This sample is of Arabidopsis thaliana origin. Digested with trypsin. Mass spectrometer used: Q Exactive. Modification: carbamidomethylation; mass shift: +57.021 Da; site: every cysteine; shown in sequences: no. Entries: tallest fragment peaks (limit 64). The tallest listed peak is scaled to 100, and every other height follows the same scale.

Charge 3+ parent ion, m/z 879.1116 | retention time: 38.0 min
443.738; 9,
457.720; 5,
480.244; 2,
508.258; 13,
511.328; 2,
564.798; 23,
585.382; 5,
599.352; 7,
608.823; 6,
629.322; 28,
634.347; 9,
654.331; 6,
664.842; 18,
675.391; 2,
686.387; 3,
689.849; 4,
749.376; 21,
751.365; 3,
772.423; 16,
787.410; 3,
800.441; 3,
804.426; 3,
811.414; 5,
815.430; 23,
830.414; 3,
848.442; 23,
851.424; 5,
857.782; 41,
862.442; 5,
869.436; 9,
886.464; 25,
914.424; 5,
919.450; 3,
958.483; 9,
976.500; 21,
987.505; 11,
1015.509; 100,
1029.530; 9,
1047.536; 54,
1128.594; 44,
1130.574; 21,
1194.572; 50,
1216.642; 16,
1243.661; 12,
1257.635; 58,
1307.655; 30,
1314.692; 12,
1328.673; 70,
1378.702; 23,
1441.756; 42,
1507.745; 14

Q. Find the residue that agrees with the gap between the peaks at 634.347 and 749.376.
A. They sit 115.029 apart, and that matches aspartate (D) (residue mass 115.027).

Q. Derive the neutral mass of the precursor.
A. In daltons, 2634.313, from (m/z − 1.00728) × 3.

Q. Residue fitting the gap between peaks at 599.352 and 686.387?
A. The difference is 87.035, which corresponds to serine (S), residue mass 87.032.

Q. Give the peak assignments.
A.
634.347	y5
749.376	y6 +D
848.442	y7 +V
976.500	y8 +Q
1047.536	y9 +A
1194.572	y10 +M[Oxidation]
1307.655	y11 +L
654.331	y11²⁺
1378.702	y12 +A
689.849	y12²⁺
1507.745	y13 +E
599.352	b5
686.387	b6 +S
815.430	b7 +E
886.464	b8 +A
443.738	b8²⁺
1015.509	b9 +E
508.258	b9²⁺
1128.594	b10 +L
564.798	b10²⁺
1257.635	b11 +E
629.322	b11²⁺
1328.673	b12 +A
664.842	b12²⁺
1441.756	b13 +L
830.414	b15²⁺ +M[Oxidation]A
958.483	y8-H2O
480.244	y8-NH3²⁺
1029.530	y9-H2O
1130.574	y10-CH4SO
1243.661	y11-CH4SO
1314.692	y12-CH4SO
869.436	b8-NH3
857.782	parent-CH4SO³⁺

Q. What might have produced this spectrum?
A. RLESLSEAELEALM[Oxidation]AQVDEEKTK (prob. 99%)

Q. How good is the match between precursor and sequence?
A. Error in ppm: +2.7 (calculated m/z 879.1092).

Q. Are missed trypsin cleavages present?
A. The sequence shows 2: after R1 and K21.